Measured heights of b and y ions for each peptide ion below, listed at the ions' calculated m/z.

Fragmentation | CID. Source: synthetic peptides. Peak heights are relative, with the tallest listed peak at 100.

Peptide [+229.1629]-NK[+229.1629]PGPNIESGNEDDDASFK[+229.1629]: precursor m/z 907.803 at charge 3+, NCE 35
344.213 7 b1
351.239 11 b2 2+
376.276 28 y1
398.724 1 y5 2+
399.766 1 b3 2+
428.276 9 b4 2+
456.237 2 y6 2+
476.803 2 b5 2+
513.751 1 y7 2+
523.344 27 y2
533.824 58 b6 2+
578.272 2 y8 2+
590.366 31 b7 2+
610.376 40 y3
635.293 2 y9 2+
654.887 90 b8 2+
663.804 8 y10 2+
681.413 100 y4
698.403 39 b9 2+
701.471 58 b2
707.320 7 y11 2+
726.914 15 b10 2+
771.841 7 y12 2+
783.936 9 b11 2+
796.440 65 y5
798.524 6 b3
828.384 19 y13 2+
848.457 62 b12 2+
855.545 32 b4
911.467 18 y6
933.931 4 y15 2+
952.598 3 b5
963.484 71 b14 2+
1010.969 49 y17 2+
1020.997 62 b15 2+
1026.494 33 y7
1056.516 35 b16 2+
1066.641 9 b6
1100.032 13 b17 2+
1155.537 19 y8
1173.566 13 b18 2+
1179.725 11 b7
1189.597 14 y18 2+
1269.580 13 y9
1308.768 16 b8
1326.601 21 y10
1395.800 8 b9
1413.633 36 y11
1452.821 4 b10
1542.676 15 y12
1566.864 4 b11
1655.760 9 y13
1769.803 3 y14
1866.855 2 y15
1923.877 2 y16

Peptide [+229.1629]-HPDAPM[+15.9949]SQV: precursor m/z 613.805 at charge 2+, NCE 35
246.145 2 y2
333.177 5 y3
367.229 41 b1
374.203 5 b5 2+
447.721 42 b6 2+
464.282 1 b2
480.212 1 y4
491.237 19 b7 2+
555.266 96 b8 2+
577.265 60 y5
579.309 41 b3
648.302 23 y6
650.346 100 b4
747.399 3 b5
860.382 37 y8
894.434 22 b6
981.466 10 b7

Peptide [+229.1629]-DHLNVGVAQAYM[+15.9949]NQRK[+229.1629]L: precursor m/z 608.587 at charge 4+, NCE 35
241.632 1 b2 2+
298.174 5 b3 2+
345.197 3 b1
355.195 35 b4 2+
404.729 18 b5 2+
433.240 39 b6 2+
444.285 2 y5 2+
466.257 3 y9 3+
482.256 39 b2
489.360 1 y2
489.936 7 y10 3+
517.803 2 y6 2+
518.293 35 b8 2+
522.959 1 y11 3+
541.966 2 y12 3+
574.989 4 y13 3+
582.322 26 b9 2+
595.340 14 b3
599.334 24 y7 2+
617.841 13 b10 2+
634.853 40 y8 2+
648.330 2 b15 3+
650.698 2 y15 3+
698.882 69 y9 2+
709.383 5 b4
734.401 100 y10 2+
773.519 2 y4
783.935 23 y11 2+
808.451 3 b5
812.446 79 y12 2+
829.912 3 b13 2+
861.980 16 y13 2+
865.473 4 b6
887.562 1 y5
919.001 7 y14 2+
964.541 3 b7
1035.578 2 b8

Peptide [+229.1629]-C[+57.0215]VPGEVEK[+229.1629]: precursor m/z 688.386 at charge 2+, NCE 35
376.276 19 y1
390.201 46 b1
444.255 2 y6 2+
489.269 37 b2
493.790 1 y7 2+
505.318 7 y2
586.322 1 b3
604.387 14 y3
643.344 7 b4
733.429 3 y4
772.386 12 b5
790.451 6 y5
871.455 3 b6
887.504 100 y6
986.572 16 y7
1000.497 9 b7

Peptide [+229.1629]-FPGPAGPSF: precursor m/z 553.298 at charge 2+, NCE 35
166.086 4 y1
253.118 3 y2
350.171 66 y3
377.239 99 b1
407.193 59 y4
474.291 3 b2
478.230 3 y5
531.313 42 b3
575.282 11 y6
628.366 2 b4
632.304 2 y7
699.403 67 b5
729.357 100 y8
756.424 87 b6
940.509 11 b8

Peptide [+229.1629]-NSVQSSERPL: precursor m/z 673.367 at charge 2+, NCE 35
229.155 6 y2
301.169 5 y5 2+
344.213 7 b1
344.685 1 y6 2+
385.256 10 y3
431.245 11 b2
458.248 1 y8 2+
501.764 2 y9 2+
514.298 4 y4
530.314 12 b3
559.294 100 b8 2+
601.330 5 y5
607.820 26 b9 2+
658.372 26 b4
688.362 10 y6
745.404 7 b5
816.421 8 y7
832.436 5 b6
915.489 8 y8
961.479 18 b7
1002.521 10 y9
1117.580 7 b8

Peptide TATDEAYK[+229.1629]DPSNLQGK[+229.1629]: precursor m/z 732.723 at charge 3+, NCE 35
274.140 1 b3
376.276 29 y1
389.167 6 b4
433.297 68 y2
438.261 1 y6 2+
486.787 87 y7 2+
518.209 6 b5
544.301 41 y8 2+
555.287 16 b8 2+
561.356 82 y3
589.246 10 b6
612.801 31 b9 2+
661.327 6 b10 2+
674.440 37 y4
704.843 24 b11 2+
722.930 100 y9 2+
752.310 16 b7
761.865 9 b12 2+
788.483 13 y5
804.461 66 y10 2+
818.407 79 b13 2+
839.980 22 y11 2+
875.515 7 y6
882.436 31 b14 2+
904.501 10 y12 2+
910.947 10 b15 2+
962.015 18 y13 2+
972.568 43 y7
1012.539 25 y14 2+
1087.594 24 y8
1109.568 12 b8
1224.595 53 b9
1408.679 1 b11

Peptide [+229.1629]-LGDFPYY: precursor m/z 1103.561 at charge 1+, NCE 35
343.254 5 b1
400.276 4 b2
442.197 1 y3
515.303 100 b3
589.266 1 y4
662.371 41 b4
759.424 6 b5
761.314 7 y6
922.487 37 b6

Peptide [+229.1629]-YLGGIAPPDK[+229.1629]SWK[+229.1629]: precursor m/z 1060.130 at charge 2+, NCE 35
376.276 4 y1
393.234 10 b1
506.318 10 b2
562.355 4 y2
563.339 9 b3
609.866 1 y6 2+
620.361 30 b4
649.387 6 y3
658.392 18 y7 2+
693.911 6 y8 2+
733.445 49 b5
735.940 3 b10 2+
779.456 4 b11 2+
804.482 81 b6
807.474 3 y11 2+
864.016 7 y12 2+
872.495 5 b12 2+
901.534 8 b7
1006.645 67 y4
1113.614 35 b9
1121.672 7 y5
1218.725 10 y6
1315.777 100 y7
1386.815 29 y8
1470.872 3 b10
1499.899 2 y9
1556.920 5 y10
1557.904 3 b11
1613.942 9 y11
1727.026 5 y12
1743.983 2 b12

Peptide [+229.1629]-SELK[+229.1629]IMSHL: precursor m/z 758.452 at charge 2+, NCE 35
269.161 4 y2
317.202 2 b1
356.193 4 y3
446.245 9 b2
458.797 5 b4 2+
487.233 4 y4
515.339 13 b5 2+
535.833 1 y7 2+
559.329 5 b3
580.859 21 b6 2+
600.317 9 y5
624.375 28 b7 2+
692.905 100 b8 2+
916.587 8 b4
957.575 5 y6
1029.671 9 b5
1070.659 6 y7
1160.711 9 b6
1199.702 3 y8
1247.743 7 b7